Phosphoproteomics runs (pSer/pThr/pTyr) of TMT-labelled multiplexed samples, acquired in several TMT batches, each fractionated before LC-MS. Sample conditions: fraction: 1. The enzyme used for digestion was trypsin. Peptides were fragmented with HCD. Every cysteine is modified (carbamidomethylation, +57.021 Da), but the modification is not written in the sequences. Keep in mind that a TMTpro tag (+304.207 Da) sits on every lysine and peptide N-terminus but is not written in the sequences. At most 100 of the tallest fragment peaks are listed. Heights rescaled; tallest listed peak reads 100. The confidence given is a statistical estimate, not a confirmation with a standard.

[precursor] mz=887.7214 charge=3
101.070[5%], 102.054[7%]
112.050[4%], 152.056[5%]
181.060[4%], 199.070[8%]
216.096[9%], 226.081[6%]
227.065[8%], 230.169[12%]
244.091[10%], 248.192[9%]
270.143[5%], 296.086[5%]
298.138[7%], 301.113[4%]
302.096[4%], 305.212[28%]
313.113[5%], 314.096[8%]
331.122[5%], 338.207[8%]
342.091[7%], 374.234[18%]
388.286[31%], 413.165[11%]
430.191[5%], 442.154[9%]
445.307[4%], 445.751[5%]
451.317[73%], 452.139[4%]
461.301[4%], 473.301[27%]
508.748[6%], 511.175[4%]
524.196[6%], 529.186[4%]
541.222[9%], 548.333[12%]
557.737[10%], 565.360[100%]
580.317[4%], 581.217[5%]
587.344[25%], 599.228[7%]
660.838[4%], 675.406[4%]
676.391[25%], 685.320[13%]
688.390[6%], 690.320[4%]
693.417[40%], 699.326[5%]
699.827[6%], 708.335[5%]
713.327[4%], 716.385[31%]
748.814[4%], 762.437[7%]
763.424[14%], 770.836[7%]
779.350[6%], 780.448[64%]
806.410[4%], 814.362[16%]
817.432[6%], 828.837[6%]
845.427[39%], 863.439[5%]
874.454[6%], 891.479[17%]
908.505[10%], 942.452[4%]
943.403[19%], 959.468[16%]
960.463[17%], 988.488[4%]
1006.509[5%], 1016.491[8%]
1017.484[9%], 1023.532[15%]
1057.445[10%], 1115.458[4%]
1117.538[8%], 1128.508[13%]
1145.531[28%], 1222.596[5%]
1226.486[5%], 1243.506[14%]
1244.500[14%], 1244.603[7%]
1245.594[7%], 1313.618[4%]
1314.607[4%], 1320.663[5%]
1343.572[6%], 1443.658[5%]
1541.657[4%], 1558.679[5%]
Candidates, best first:
#1 S(ph)VNEENGEVS(ph)EDQSQNK, confident, 99%
PTMs: phosphorylation on S1 and phosphorylation on S10; Molecular formula: C89[13C]14H169N25[15N]4O48P2; Monoisotopic mass: 2660.1501 Da; Error: -2.9 ppm; Share of listed intensity explained: 66%; Precursor neutral mass: 2660.142 Da; Order not fixed by the main ion series: S1-N3, G7-E8, V9-E11
Peak identities:
y2: 565.360
y1: 451.317
y4: 780.448
y3: 693.417
b5-98: 845.427
b4-98: 716.385
tag ion: 305.212
b8-98: 1145.531
b2-98: 473.301
y3-17: 676.391
b3-98: 587.344
b5: 943.403
y5-17: 891.479
b6-98 13C: 960.463
b6-98: 959.468
b4: 814.362
y6: 1023.532
b8 13C: 1244.500
b8: 1243.506
y4-17: 763.424
b3: 685.320
y2-17: 548.333
y5: 908.505
b6: 1057.445
int(NE): 244.091
int(QS): 216.096
b7-98: 1016.491
y4-18: 762.437
b9-98: 1244.603
immonium E: 102.054
int(NE-18): 226.081
int(DQS): 331.122
b8-17: 1226.486
int(DQS-18): 313.113
y6-17: 1006.509
y5-18(2+): 445.751
immonium Q: 101.070
y9-98: 1320.663
y3-18: 675.406
int(ENG): 301.113
y9-98(2+): 660.838